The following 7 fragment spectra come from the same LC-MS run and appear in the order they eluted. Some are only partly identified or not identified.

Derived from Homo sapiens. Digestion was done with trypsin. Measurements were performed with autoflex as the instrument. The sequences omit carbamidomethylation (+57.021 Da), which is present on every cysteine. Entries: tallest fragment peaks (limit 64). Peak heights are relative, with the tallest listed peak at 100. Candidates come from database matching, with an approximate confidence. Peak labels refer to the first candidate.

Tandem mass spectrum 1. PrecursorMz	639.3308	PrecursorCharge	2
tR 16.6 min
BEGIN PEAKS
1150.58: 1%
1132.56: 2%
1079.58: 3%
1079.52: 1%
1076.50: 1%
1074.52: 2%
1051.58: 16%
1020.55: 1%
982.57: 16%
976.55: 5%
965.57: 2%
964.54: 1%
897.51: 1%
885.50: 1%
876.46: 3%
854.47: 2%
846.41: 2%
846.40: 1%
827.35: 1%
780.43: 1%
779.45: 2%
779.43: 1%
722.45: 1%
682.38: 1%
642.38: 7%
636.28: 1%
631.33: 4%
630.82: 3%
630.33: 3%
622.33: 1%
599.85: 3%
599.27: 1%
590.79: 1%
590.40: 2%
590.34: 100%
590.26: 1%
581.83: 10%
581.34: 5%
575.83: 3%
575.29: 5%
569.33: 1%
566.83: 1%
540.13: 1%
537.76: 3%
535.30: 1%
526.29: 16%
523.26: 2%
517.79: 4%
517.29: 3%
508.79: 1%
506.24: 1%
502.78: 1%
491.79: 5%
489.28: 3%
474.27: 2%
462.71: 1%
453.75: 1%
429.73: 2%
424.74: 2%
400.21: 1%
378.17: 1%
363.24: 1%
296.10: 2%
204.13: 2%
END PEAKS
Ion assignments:
| m/z | ion |
|---|---|
| 204.13 | y_2 |
| 642.38 | y_6 |
| 885.50 | y_8 |
| 982.57 | y_9 |
| 491.79 | y_9^2 |
| 575.29 | y_10^2 |
| 296.10 | b_2 |
| 636.28 | b_5 |
| 846.41 | b_7 |
| 1074.52 | b_9 |
| 537.76 | b_9^2 |
| 964.54 | y_9-H2O |
| 1051.58 | y_10-H3PO4 |
| 1132.56 | y_10-NH3 |
| 526.29 | y_10-H3PO4^2 |
| 976.55 | b_9-H3PO4 |
| 517.29 | b_10-H3PO4^2 |
| 590.34 | prec-H3PO4^2 |
| 630.33 | prec-H2O^2 |
| 630.82 | prec-NH3^2 |
Hits: {"KS[+79.9663]PSRPILDGK": 0.99}
Matched intensity: 70%; Cleavages seen: 6 of 10; Source protein: Oligophrenin-1 (OPHN1, O60890); Order not fixed by the main ion series: S4-R5, P6-I7, L8-D9, G10-K11

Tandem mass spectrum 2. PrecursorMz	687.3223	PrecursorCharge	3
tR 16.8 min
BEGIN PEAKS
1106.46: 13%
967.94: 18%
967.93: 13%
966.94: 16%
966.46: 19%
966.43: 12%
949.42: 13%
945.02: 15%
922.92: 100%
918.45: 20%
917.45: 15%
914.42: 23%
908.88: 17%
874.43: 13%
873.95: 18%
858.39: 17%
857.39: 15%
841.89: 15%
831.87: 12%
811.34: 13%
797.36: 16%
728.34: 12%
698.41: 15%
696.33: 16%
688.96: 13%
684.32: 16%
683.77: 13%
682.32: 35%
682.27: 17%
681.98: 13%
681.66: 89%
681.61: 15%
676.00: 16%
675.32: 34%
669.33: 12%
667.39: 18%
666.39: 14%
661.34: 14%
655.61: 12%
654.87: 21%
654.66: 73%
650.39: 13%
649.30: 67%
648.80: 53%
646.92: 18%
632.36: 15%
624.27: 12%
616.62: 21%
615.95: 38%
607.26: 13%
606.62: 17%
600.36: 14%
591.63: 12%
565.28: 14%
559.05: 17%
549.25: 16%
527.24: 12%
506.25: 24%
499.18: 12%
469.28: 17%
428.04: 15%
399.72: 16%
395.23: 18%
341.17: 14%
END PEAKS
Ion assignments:
| m/z | ion |
|---|---|
| 506.25 | y_5 |
| 669.33 | y_6 |
| 857.39 | y_8 |
| 914.42 | y_9 |
| 648.80 | y_13^2 |
| 922.92 | y_18^2 |
| 966.43 | y_19^2 |
| 469.28 | b_5 |
| 696.33 | b_14^2 |
| 873.95 | y_18-H3PO4^2 |
| 917.45 | y_19-H3PO4^2 |
| 395.23 | b_4-NH3 |
| 666.39 | b_7-H3PO4 |
| 565.28 | b_11-NH3^2 |
| 797.36 | b_16-H2O^2 |
| 654.66 | prec-H3PO4^3 |
| 681.66 | prec-NH3^3 |
| 649.30 | y_13^2 isotope |
Hits: {"KSPVGKS[+79.9663]PPSTGSTYGSSQK": 0.85}
Matched intensity: 44%; Cleavages seen: 8 of 19; Source protein: Thyroid hormone receptor-associated protein 3 (THRAP3, Q9Y2W1); Order not fixed by the main ion series: P3-G5, K6-S7, P8-T11, S13-T14, G16-K20

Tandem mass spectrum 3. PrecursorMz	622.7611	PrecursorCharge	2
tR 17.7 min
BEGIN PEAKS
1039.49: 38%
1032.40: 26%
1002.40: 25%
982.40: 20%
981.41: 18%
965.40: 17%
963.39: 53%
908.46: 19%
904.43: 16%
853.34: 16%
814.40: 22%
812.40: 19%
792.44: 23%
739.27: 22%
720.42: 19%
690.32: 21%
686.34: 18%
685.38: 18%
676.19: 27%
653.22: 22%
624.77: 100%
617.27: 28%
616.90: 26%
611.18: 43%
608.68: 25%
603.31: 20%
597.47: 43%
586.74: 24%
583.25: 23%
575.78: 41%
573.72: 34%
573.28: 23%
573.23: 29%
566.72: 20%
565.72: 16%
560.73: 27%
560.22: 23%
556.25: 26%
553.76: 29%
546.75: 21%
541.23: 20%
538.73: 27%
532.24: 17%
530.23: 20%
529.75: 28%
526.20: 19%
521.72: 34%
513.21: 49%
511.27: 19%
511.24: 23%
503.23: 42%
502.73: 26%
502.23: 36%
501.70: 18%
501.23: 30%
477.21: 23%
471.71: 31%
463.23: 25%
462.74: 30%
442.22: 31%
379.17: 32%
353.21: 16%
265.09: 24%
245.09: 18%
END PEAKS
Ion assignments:
| m/z | ion |
|---|---|
| 1002.40 | y_10 |
| 501.70 | y_10^2 |
| 686.34 | b_6 |
| 853.34 | b_7 |
| 981.41 | b_9 |
| 532.24 | y_7-H3PO4 |
| 904.43 | y_10-H3PO4 |
| 812.40 | b_8-H3PO4 |
| 963.39 | b_9-H2O |
| 442.22 | b_9-H3PO4^2 |
Hits: {"ELKPM[+15.9949]AS[+79.9663]GASSA": 0.90}
Matched intensity: 13%; Cleavages seen: 4 of 11; Source protein: Choline transporter-like protein 1 (SLC44A1, Q8WWI5); Order not fixed by the main ion series: E1-L2, K3-A6, G8-A9, S10-A12

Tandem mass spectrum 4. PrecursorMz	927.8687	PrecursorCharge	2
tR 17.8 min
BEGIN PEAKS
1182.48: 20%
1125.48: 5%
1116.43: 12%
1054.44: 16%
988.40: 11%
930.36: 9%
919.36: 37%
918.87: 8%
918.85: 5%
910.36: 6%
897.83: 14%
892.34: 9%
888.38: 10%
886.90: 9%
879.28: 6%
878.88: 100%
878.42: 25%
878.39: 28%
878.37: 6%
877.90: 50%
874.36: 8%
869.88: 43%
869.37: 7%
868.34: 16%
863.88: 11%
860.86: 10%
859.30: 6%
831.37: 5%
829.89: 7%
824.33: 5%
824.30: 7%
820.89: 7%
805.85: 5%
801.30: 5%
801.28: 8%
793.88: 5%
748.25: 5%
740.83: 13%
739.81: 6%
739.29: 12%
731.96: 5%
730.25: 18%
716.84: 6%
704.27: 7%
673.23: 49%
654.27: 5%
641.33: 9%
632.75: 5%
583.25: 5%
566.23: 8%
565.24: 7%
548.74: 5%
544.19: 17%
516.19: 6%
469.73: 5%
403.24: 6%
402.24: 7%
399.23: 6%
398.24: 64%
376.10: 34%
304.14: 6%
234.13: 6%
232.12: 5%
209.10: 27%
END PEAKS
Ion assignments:
| m/z | ion |
|---|---|
| 398.24 | y_4 |
| 565.24 | y_5 |
| 739.29 | y_7 |
| 868.34 | y_8 |
| 1054.44 | y_10 |
| 1125.48 | y_11 |
| 1182.48 | y_12 |
| 892.34 | y_17^2 |
| 209.10 | b_2 |
| 376.10 | b_3 |
| 544.19 | b_5 |
| 673.23 | b_6 |
| 730.25 | b_7 |
| 801.30 | b_8 |
| 1116.43 | b_11 |
| 641.33 | y_7-H3PO4 |
| 583.25 | y_12-NH3^2 |
| 516.19 | a_5 |
| 878.88 | prec-H3PO4^2 |
| 918.87 | prec-H2O^2 |
| 919.36 | prec-NH3^2 |
Hits: {"AHS[+79.9663]PAEGASVESSS[+79.9663]PGPK": 0.95}
Matched intensity: 53%; Cleavages seen: 11 of 17; Source protein: Folliculin (FLCN, Q8NFG4); Order not fixed by the main ion series: P4-A5, S9-V10, P15-K18

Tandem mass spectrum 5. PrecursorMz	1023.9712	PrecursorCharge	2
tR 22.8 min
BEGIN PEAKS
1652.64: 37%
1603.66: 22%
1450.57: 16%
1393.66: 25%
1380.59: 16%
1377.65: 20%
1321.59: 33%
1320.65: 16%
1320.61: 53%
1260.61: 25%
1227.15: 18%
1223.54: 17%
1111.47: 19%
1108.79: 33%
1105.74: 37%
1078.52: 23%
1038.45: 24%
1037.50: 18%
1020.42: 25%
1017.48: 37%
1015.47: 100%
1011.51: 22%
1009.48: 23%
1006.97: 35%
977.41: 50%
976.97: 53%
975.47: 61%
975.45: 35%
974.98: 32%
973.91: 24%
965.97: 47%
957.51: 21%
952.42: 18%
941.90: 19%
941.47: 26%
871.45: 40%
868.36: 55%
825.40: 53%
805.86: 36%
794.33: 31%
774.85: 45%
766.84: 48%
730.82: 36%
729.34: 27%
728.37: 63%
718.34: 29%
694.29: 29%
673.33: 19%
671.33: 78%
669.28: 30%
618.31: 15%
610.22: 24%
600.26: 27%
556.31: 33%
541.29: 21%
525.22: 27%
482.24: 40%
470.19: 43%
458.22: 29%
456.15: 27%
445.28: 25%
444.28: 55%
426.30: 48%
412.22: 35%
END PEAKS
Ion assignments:
| m/z | ion |
|---|---|
| 444.28 | y_4 |
| 871.45 | y_8 |
| 1038.45 | y_9 |
| 556.31 | b_5 |
| 671.33 | b_6 |
| 728.37 | b_7 |
| 825.40 | b_8 |
| 1009.48 | b_10 |
| 1603.66 | b_15 |
| 541.29 | y_5-H2O |
| 1020.42 | y_9-H2O |
| 1393.66 | y_14-H3PO4 |
| 1078.52 | b_11-H3PO4 |
| 941.90 | b_18-H2O^2 |
| 974.98 | prec-H3PO4^2 |
| 1015.47 | prec-NH3^2 |
Hits: {"KELQGDGPPSS[+79.9663]PTNDPTVK": 0.85}
Matched intensity: 30%; Cleavages seen: 7 of 18; Source protein: Chromodomain-helicase-DNA-binding protein 3 (CHD3, Q12873); Order not fixed by the main ion series: K1-G5, P9-S10, P12-D15, P16-K19

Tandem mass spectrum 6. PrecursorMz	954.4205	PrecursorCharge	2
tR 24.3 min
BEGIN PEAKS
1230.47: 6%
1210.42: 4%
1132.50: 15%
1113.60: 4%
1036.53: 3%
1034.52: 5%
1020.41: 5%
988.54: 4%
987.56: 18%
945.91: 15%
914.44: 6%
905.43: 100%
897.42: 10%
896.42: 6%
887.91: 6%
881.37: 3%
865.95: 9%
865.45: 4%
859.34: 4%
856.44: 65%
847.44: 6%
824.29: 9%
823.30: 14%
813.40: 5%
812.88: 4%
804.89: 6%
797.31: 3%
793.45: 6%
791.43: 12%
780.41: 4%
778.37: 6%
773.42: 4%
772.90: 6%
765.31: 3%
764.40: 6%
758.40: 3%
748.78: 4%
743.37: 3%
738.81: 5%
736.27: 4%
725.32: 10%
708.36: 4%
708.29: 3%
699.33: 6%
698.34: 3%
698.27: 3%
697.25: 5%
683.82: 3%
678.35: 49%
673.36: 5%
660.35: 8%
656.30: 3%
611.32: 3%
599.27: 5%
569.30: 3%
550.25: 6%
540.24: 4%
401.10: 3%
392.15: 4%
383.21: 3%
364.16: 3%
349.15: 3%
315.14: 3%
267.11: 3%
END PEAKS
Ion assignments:
| m/z | ion |
|---|---|
| 678.35 | y_6 |
| 791.43 | y_7 |
| 987.56 | y_9 |
| 778.37 | y_14^2 |
| 697.25 | b_6 |
| 1230.47 | b_11 |
| 797.31 | b_14^2 |
| 881.37 | b_16^2 |
| 660.35 | y_6-H2O |
| 773.42 | y_7-H2O |
| 1113.60 | y_11-H3PO4 |
| 812.88 | y_15-H3PO4^2 |
| 383.21 | b_4-H3PO4 |
| 599.27 | b_6-H3PO4 |
| 656.30 | b_7-H3PO4 |
| 736.27 | b_7-H2O |
| 823.30 | b_8-H3PO4 |
| 1132.50 | b_11-H3PO4 |
| 683.82 | b_13-H3PO4^2 |
| 905.43 | prec-H3PO4^2 |
| 945.91 | prec-NH3^2 |
| 364.16 | int(PHE) |
| 673.36 | int(PVLPHE) |
Hits: {"ANS[+79.9663]KSEGS[+79.9663]PVLPHEPAK": 0.90, "ANSKS[+79.9663]EGS[+79.9663]PVLPHEPAK": 0.05}
These differ only in where the modification sits.
Matched intensity: 53%; Cleavages seen: 7 of 16; Source protein: TRAF2 and NCK-interacting protein kinase (TNIK, Q9UKE5); Order not fixed by the main ion series: A1-S3, K4-E6, G7-S8, P9-V10, P12-E14, P15-A16

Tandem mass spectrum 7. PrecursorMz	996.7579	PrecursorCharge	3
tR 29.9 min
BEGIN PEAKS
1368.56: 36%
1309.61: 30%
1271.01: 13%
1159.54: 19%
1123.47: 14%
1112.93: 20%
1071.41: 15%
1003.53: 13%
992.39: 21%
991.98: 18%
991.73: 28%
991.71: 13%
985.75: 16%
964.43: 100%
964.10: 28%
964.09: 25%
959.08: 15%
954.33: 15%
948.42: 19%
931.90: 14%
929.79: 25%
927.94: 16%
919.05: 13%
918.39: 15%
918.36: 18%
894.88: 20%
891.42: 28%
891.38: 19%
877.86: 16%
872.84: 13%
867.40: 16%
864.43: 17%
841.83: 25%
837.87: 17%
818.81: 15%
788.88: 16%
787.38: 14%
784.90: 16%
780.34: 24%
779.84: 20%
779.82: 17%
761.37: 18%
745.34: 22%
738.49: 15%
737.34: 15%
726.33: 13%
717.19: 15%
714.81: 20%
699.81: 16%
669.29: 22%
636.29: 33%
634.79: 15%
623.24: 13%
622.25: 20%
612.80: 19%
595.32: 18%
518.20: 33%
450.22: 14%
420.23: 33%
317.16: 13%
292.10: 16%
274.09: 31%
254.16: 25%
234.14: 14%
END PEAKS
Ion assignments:
| m/z | ion |
|---|---|
| 234.14 | y_2 |
| 450.22 | y_4 |
| 636.29 | y_5 |
| 254.16 | b_2 |
| 518.20 | b_4 |
| 867.40 | y_15-H3PO4^2 |
| 420.23 | b_4-H3PO4 |
| 964.10 | prec-H3PO4^3 |
Hits: {"RPPS[+79.9663]PEPSTKVS[+79.9663]EEAESQQQWDTSK": 0.30, "RPPS[+79.9663]PEPS[+79.9663]TKVSEEAESQQQWDTSK": 0.25, "RPPS[+79.9663]PEPST[+79.9663]KVSEEAESQQQWDTSK": 0.15, "RPPS[+79.9663]PEPSTKVSEEAES[+79.9663]QQQWDTSK": 0.10}
These differ only in where the modification sits.
Source protein: Spectrin beta chain, non-erythrocytic 1 (SPTBN1, Q01082)